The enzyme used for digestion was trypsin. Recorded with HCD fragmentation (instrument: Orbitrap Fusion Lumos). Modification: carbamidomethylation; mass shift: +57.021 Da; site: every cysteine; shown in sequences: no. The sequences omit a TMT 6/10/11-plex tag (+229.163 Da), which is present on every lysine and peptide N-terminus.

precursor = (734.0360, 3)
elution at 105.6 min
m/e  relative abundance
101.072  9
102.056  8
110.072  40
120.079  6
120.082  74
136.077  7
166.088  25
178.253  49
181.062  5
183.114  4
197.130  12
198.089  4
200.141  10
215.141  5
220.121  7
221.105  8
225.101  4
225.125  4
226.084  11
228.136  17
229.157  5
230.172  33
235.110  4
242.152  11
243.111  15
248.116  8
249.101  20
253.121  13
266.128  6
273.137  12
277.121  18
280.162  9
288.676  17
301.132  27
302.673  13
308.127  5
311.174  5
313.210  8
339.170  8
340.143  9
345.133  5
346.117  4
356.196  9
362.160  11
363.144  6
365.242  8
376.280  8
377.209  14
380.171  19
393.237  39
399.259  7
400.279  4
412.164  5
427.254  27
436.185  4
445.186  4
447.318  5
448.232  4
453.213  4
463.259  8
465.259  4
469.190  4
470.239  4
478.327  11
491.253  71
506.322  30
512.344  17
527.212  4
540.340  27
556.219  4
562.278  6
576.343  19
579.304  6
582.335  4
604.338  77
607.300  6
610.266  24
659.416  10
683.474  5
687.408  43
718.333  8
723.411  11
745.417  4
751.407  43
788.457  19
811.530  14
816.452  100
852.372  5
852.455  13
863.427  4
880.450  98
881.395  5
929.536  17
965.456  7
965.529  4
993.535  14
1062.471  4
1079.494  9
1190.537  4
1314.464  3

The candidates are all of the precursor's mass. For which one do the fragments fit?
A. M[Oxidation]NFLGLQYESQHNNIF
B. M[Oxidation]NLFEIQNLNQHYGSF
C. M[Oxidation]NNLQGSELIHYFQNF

M[Oxidation]NLFEIQNLNQHYGSF, labeled B. Matching the b and y ions to the spectrum gives 4 for A, 12 for B and 4 for C.

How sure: confident, 99%
Annotation: y1 at 166.09; y2 at 253.12; y5 at 610.27; y7 at 852.37; y8 at 965.46; y9 at 1079.49; b1 at 377.21; b2 at 491.25; b3 at 604.34; b4 at 751.41; b5 at 880.45; b6 at 993.54; y2-H2O at 235.11; y9-NH3 at 1062.47; y10-NH3 at 1190.54; b2-CH4SO at 427.25; b3-CH4SO at 540.34; b4-CH4SO at 687.41; b5-CH4SO at 816.45; b5-NH3 at 863.43; b6-CH4SO at 929.54; a2 at 463.26; a3 at 576.34; a4 at 723.41; a5 at 852.46; YGS internal at 308.13; IQN internal at 356.20; NQH internal at 380.17; HYGS internal at 445.19; QNLN internal at 470.24; imm(Q) at 101.07; imm(E) at 102.06; imm(H) at 110.07; imm(F) at 120.08; imm(Y) at 136.08; tag ion at 230.17